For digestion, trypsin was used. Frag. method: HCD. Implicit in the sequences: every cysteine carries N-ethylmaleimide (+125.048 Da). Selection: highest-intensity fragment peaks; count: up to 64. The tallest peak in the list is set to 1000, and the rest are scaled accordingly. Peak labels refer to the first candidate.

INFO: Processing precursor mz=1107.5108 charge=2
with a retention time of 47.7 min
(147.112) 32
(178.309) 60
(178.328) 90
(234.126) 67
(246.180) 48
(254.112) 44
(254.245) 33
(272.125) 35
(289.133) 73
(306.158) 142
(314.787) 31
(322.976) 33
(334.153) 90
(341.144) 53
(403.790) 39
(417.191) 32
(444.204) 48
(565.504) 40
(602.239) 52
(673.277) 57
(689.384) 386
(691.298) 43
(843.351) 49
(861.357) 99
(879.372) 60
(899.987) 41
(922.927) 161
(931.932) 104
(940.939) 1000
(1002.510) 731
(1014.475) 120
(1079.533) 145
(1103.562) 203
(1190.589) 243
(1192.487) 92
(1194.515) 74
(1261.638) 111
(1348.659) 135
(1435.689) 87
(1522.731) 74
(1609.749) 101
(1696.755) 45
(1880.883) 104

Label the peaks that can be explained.
y(1) = 147.112 | y(2) = 246.180 | y(7) = 689.384 | y(10) = 1002.510 | y(11) = 1103.562 | y(12) = 1190.589 | y(13) = 1261.638 | y(14) = 1348.659 | y(15) = 1435.689 | y(16) = 1522.731 | y(17) = 1609.749 | y(18) = 1696.755 | y(20) = 1880.883 | y(20)^2 = 940.939 | y(21)^2 = 1014.475 | b(2) = 334.153 | y(20)-H2O^2 = 931.932 | b(12)-H2O = 1194.515 | a(2) = 306.158 | internal-PSS-H2O = 254.112 | internal-PSS = 272.125

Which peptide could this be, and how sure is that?
WFPSSSSSSASTPSEPSTSAVK
Match confidence: 99%
Runners-up: none found

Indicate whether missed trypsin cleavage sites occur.
There are none.

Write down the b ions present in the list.
b2.

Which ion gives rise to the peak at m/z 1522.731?
mz=1522.731; ion=y(16); description=the last 16 residues (SSSASTPSEPSTSAVK), charge 1+